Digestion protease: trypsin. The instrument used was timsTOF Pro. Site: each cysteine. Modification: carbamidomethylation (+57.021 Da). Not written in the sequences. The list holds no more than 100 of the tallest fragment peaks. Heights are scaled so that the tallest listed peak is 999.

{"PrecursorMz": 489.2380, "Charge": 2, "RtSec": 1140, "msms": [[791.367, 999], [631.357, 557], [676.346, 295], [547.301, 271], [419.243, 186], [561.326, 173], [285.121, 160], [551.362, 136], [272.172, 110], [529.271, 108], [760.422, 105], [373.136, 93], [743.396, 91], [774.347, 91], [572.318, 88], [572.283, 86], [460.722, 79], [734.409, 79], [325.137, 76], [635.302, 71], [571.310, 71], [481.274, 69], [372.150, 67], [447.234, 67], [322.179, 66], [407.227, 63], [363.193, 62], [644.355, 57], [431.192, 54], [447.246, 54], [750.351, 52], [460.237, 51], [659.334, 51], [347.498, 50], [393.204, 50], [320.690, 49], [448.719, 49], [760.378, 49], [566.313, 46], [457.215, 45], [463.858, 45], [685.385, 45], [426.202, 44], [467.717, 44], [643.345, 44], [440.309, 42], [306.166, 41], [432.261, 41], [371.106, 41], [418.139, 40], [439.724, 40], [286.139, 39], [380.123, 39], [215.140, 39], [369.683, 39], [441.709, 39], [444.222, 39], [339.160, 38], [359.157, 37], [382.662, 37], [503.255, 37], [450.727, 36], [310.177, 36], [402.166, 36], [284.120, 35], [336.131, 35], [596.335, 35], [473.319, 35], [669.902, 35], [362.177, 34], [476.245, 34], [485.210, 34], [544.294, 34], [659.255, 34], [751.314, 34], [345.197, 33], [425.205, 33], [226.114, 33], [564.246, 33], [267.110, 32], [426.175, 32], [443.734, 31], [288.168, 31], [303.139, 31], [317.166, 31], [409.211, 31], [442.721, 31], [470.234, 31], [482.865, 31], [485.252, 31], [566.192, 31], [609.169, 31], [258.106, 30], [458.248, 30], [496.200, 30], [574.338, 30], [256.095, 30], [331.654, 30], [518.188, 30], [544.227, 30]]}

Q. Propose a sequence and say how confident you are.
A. {"SVDEQFPR": "99%"}

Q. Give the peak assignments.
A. 272.17 -> y2 | 419.24 -> y3 | 547.30 -> y4 | 676.35 -> y5 | 791.37 -> y6 | 774.35 -> y6-NH3 | 284.12 -> b3-H2O | 373.14 -> int DEQ
Looks chimeric with: DKDLVPYK/2 at m/z 489.27, with 310.18 -> y2 | 359.16 -> b3 | 407.23 -> y3 | 571.31 -> b5 | 734.41 -> y6